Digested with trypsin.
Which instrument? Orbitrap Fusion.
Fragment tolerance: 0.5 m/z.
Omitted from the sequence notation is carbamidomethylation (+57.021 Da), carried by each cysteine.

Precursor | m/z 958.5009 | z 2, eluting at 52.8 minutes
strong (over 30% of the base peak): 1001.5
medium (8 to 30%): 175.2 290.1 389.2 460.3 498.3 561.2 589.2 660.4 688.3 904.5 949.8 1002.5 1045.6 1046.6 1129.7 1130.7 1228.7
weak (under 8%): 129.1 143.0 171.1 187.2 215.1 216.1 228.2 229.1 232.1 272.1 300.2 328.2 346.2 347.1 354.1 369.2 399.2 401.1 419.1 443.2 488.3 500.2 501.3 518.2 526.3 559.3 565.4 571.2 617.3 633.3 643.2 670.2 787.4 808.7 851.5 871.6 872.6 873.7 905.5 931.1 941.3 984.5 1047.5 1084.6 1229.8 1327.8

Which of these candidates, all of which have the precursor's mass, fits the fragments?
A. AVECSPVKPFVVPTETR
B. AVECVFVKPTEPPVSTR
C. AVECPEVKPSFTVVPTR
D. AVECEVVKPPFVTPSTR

Choice D, AVECEVVKPPFVTPSTR. Match counts for b and y ions: 8 for A, 8 for B, 8 for C and 19 for D.

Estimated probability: 0.99
Fragment assignments:
175.2 y1
660.4 y6
904.5 y8
1001.5 y9
501.3 y9 2+
1129.7 y10
565.4 y10 2+
1228.7 y11
171.1 b2
300.2 b3
589.2 b5
688.3 b6
787.4 b7
346.2 y3-NH3
571.2 b5-H2O
143.0 a2
272.1 a3
460.3 y4 or b4
561.2 y5 or a5
949.8 prec-H2O 2+
905.5 y8 isotope
1002.5 y9 isotope
1130.7 y10 isotope
1229.8 y11 isotope